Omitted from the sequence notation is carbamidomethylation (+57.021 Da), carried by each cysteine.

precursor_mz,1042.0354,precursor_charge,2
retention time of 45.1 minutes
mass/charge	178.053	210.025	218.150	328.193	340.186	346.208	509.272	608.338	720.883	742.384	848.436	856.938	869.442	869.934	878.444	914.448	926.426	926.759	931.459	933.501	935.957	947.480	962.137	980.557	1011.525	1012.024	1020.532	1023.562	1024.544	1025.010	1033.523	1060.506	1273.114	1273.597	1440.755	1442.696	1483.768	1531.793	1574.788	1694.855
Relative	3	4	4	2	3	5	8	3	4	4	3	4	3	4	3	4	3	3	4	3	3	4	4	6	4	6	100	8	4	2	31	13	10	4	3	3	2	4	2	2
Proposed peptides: {"LVDQSGPPHEPK[Carbamyl]FVYQAK": "90%"}
Theoretical neutral mass: 2082.0534 Da; Mass error: +1.3 ppm; Bonds covered: 9 of 17; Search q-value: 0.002; Order taken from the database: L1-V2, Q4-G6, P7-H9, P11-F13, A17-K18
Assigned peaks: 1033.523 (p-NH3++) | 1060.506 (b10) | 509.272 (y4) | 1023.562 (y8) | 346.208 (y3) | 869.934 (y15-NH3++) | 931.459 (b9) | 218.150 (y2) | 742.384 (y12++) | 878.444 (y15++) | 935.957 (y16++) | 608.338 (y5) | 1483.768 (y12) | 1574.788 (b14)

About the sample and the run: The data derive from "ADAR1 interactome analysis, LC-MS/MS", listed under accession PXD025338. Sample source (organism): Homo sapiens. Sample conditions: strain: HEK-293T; material: cells. Proteolysis was carried out with trypsin. The instrument in this experiment was Q Exactive; ions were fragmented by HCD.